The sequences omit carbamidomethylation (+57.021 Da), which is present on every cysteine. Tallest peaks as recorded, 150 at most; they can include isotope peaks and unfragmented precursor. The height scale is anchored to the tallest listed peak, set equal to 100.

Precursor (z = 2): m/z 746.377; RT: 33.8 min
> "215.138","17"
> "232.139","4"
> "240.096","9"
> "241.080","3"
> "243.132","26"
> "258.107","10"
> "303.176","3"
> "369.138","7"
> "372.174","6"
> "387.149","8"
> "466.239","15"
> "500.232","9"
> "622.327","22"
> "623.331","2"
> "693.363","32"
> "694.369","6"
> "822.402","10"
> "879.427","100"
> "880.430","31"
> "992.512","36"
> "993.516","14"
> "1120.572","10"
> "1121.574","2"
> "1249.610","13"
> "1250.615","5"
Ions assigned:
879.427: y9
992.512: y10
693.363: y7
880.430: y9 M+1
243.132: b2
622.327: y6
215.138: a2
466.239: y4
993.516: y10 M+1
1249.610: y12
258.107: int. EQ
822.402: y8
1120.572: y11
500.232: b4
240.096: int. EQ-H2O
387.149: int. EEQ
369.138: int. EEQ-H2O
694.369: y7 M+1
372.174: b3
1250.615: y12 M+1
232.139: y2
303.176: y3
1121.574: y11 M+1
623.331: y6 M+1
ID: IEEQLGEAGVYAGR
Match probability: 99%
Also possible: nothing close
Modified residues: none
Share of listed intensity explained: 99%
Cleavages seen: 10 of 13
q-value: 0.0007
Observed mass: 1490.739 Da
Order taken from the database: I1-E2, G9-V10, G13-R14

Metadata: Enzyme: trypsin. Data were collected on Q Exactive.